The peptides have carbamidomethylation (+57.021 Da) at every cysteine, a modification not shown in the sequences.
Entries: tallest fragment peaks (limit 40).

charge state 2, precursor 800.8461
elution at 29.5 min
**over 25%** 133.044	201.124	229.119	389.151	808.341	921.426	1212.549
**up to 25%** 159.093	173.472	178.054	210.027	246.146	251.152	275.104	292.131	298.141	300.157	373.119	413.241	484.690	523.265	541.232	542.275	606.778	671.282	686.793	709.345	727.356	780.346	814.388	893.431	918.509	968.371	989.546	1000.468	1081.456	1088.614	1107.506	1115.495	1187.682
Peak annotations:
133.044	imm(C(cam))
1212.549	y10
201.124	a2
389.151	b3
229.119	b2
159.093	imm(W)
1000.468	y8
814.388	y7
542.275	y4
709.345	y6-H2O
292.131	y2
606.778	y10²⁺
686.793	y11²⁺
373.119	internal CPD
727.356	y6
1115.495	y9
671.282	internal PDWSGQ
Potential peptides: {"DLCPDWSGQHIWS": 0.99}
PTMs: only the fixed ones | Elemental formula: C71H97N19O22S | Monoisotopic mass: 1599.6776 Da | Intensity explained: 54% | Backbone bonds with an ion: 8 of 12 | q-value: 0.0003 | Stretches of unproven order: D1-L2, G8-Q9, H10-I11, W12-S13

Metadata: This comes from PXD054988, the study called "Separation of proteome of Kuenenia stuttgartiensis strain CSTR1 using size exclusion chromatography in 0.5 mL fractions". The origin of the sample is Candidatus Kuenenia stuttgartensis. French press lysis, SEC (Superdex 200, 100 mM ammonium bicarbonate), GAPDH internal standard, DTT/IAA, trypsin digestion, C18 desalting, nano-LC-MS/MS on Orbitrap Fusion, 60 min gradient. The sample: run type: fraction series; strain: CSTR1; material: cell extract; extract: size exclusion fraction F4 (0.5 mL); fraction: F4. The proteins were cleaved with trypsin. For these measurements the instrument was Orbitrap Fusion and fragmentation was done by HCD.